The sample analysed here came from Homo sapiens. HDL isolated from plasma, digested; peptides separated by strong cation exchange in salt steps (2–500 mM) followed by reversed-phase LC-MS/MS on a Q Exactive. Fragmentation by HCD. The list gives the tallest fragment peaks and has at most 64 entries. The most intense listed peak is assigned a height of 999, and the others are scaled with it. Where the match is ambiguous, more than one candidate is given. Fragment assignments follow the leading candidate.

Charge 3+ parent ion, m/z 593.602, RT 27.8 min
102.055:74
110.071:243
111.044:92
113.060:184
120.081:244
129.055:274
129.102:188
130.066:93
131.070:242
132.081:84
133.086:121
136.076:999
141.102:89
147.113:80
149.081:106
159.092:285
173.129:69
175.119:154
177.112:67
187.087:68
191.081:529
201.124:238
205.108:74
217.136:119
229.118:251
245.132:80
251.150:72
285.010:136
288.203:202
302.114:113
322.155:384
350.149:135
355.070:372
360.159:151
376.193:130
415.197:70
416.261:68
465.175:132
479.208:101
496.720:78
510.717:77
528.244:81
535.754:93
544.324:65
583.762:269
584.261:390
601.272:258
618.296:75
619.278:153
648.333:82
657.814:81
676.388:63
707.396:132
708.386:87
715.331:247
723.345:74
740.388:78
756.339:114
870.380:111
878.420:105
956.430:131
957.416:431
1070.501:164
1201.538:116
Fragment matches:
ion	m/z
y1+	175.12
y3+	376.19
y5+	619.28
y6+	756.34
y7+	870.38
y8+	957.42
y8++	479.21
y9+	1070.50
y9++	535.75
y10+	1201.54
y10++	601.27
y11++	657.81
y12++	715.33
b2+	350.15
b3+	465.18
a2+	322.16
internal IS-CO	173.13
internal IS	201.12
internal IM-CO	217.14
internal DI	229.12
internal IM	245.13
internal WD	302.11
internal DIM	360.16
internal WDI	415.20
immonium H	110.07
immonium Y	136.08
immonium W	159.09
Proposed sequence: YWDIMISNHQN[Deamidated]SNR
Confidence in the match: moderate
Competing matches: YWDIMISNHQ[Deamidated]NSNR - very weak
Source protein: Serum amyloid A-4 protein (SAA4, P35542)